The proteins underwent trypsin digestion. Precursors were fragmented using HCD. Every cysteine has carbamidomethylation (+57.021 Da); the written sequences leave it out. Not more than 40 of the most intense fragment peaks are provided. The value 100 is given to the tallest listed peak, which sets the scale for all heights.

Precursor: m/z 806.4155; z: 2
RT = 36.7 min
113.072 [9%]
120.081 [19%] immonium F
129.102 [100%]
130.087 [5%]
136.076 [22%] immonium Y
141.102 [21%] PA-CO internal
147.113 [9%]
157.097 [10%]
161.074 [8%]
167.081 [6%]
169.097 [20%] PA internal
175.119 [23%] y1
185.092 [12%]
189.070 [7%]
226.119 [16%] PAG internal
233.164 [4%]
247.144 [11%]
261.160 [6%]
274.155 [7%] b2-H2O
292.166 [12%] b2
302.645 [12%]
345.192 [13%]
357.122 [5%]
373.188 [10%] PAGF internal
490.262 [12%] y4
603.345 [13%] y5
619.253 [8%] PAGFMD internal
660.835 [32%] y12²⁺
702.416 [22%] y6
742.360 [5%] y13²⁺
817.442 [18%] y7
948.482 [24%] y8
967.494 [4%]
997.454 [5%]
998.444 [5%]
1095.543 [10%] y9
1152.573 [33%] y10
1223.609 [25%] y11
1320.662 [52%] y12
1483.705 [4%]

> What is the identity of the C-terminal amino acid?
R (arginine).

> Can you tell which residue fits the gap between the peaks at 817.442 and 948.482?
Measured gap 131.040 versus residue mass 131.040: a match to methionine (M).

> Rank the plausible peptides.
KYPAGFMDVISIDR
Estimated probability: 99%

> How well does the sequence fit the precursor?
m/z (calc) = 806.4136; error = +2.3 ppm.

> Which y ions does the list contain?
y1, y4, y5, y6, y7, y8, y9, y10, y11, y12 and y13.

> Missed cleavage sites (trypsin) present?
Yes, 1: after K1.